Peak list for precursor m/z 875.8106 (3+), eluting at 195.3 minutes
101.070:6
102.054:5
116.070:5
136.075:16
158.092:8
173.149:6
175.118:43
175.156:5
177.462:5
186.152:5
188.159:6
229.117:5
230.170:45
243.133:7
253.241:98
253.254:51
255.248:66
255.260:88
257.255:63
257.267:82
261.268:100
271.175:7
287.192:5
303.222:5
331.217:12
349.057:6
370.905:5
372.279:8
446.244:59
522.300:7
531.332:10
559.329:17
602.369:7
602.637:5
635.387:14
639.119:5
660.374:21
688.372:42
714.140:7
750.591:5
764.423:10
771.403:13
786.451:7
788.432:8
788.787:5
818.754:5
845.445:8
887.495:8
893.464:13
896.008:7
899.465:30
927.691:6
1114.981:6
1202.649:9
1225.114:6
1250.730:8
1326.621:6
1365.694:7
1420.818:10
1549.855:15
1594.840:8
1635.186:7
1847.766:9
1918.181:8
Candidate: (+229.16)-TDLEM(+15.99)QIEGLK(+229.16)EELAYLR
Est. probability: 99%
Other candidates: nothing close
Mods: a TMT 6/10/11-plex tag on the N-terminus, oxidation on M5 and a TMT 6/10/11-plex tag on K11; Theoretical neutral mass: 2624.4137 Da; Precursor mass error: -1.4 ppm; Share of listed intensity explained: 37%; Source protein: Keratin, type I cytoskeletal 16 (KRT16, P08779); Protein's organism: Homo sapiens; Observed mass: 2624.410 Da; Order taken from the database: Q6-I7, G9-L10, A15-L17
Fragment ions: 101.070 = Imm-Q; 102.054 = Imm-E; 136.075 = Imm-Y; 158.092 = y1-NH3; 175.118 = y1; 230.170 = whole tag; 271.175 = y2-NH3; 303.222 = a1; 331.217 = b1; 446.244 = b2; 522.300 = y4; 531.332 = a3; 559.329 = b3; 635.387 = y5; 660.374 = a4; 688.372 = b4; 764.423 = y6; 771.403 = b5-CH4SO; 887.495 = y13-NH3^2+; 893.464 = y7; 896.008 = y13^2+; 899.465 = b6-CH4SO; 1250.730 = y8; 1420.818 = y10; 1549.855 = y11

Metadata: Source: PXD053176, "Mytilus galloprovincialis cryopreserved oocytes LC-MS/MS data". Sample organism: Mytilus galloprovincialis. Sample details: material: oocytes; multiplexed conditions: seawater control, DMSO 1.5 M, ethylene glycol 1.5 M, each cryoprotectant with flash freezing or monitored slow freezing; fraction: 5. Enzyme used for proteolysis: trypsin. MS instrument: LTQ Orbitrap Elite.